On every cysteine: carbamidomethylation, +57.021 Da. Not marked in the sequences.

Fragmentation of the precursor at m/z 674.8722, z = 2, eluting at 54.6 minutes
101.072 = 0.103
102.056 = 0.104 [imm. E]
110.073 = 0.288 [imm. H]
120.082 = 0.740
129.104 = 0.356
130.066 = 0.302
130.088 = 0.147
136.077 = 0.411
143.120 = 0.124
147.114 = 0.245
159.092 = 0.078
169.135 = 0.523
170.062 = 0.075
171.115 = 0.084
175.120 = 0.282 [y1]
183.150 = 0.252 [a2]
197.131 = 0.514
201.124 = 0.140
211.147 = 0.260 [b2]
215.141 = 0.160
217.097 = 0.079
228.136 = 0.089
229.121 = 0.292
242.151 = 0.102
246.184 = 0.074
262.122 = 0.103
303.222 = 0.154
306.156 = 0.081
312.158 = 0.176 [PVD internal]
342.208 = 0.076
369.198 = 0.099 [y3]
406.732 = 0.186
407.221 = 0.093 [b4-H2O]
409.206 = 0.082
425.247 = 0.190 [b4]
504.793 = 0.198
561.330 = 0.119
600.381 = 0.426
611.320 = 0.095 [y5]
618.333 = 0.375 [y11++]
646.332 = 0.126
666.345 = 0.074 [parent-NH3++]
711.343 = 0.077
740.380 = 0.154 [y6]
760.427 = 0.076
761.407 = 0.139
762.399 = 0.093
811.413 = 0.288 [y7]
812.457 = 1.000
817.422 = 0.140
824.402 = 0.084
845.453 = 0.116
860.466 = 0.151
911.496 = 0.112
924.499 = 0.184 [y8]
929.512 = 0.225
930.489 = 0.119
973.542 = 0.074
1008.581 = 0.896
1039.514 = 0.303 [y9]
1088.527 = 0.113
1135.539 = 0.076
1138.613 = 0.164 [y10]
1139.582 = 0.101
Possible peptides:
1. LPVDLAEELGHR (0.99)
Modifications: none
Chemical formula: C59H97N17O19
Calculated monoisotopic mass: 1347.7147 Da
Precursor error: +11.2 ppm
Intensity explained: 26%
Bond coverage: 9 of 11
From protein: Cyclin-dependent kinase inhibitor 2A (CDKN2A, P42771)

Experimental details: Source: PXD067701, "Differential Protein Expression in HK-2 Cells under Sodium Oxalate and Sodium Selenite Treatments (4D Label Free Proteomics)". Sample origin: Homo sapiens. Sample conditions: strain: HK-2; material: cells. The proteins underwent trypsin digestion. MS2 spectra: HCD, acquired on Q Exactive.